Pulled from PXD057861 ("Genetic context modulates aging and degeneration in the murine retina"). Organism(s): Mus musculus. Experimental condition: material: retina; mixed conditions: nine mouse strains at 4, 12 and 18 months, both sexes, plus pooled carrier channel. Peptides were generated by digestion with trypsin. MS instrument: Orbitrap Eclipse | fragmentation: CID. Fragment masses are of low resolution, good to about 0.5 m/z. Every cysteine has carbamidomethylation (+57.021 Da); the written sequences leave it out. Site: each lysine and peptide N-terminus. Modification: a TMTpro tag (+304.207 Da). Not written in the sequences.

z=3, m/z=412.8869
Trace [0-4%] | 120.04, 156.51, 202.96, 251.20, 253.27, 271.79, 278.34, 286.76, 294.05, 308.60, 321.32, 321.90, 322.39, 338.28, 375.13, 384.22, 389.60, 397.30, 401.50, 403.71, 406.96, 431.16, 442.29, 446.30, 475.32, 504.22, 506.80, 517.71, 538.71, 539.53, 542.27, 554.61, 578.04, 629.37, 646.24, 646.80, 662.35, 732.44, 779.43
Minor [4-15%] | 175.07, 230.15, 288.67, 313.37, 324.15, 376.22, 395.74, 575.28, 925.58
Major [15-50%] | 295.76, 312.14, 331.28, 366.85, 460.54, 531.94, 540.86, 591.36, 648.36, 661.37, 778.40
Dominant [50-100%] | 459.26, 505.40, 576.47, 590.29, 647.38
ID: AEAAMFHR
P(correct): 99%
Alternatives: nothing close
PTMs: only the fixed ones
Elemental formula: C48[13C]7H86N14[15N]2O14S
Matched intensity: 84%
Protein: Isoform M1 of Pyruvate kinase PKM (Pkm, P52480-2)
Protein positions: 385-392
Species: Mus musculus
Measured neutral mass: 1235.639 Da
Cleavage: one end was not made by the enzyme
Residues the ladder does not order: none
Labelled peaks: 459.26 [y3] | 576.47 [b3] | 647.38 [b4] | 590.29 [y4] | 505.40 [b2] | 331.28 [y5++] | 295.76 [y4++] | 366.85 [y6++] | 312.14 [y2] | 648.36 [b4 13C] | 591.36 [y4 13C] | 778.40 [b5] | 661.37 [y5] | 531.94 [b7++] | 230.15 [y3++] | 288.67 [b3++] | 324.15 [b4++] | 175.07 [y1] | 376.22 [b1] | 925.58 [b6] | 662.35 [y5 13C] | 120.04 [imm F] | 732.44 [y6] | 779.43 [b5 13C] | 431.16 [y7++] | 442.29 [y3-NH3]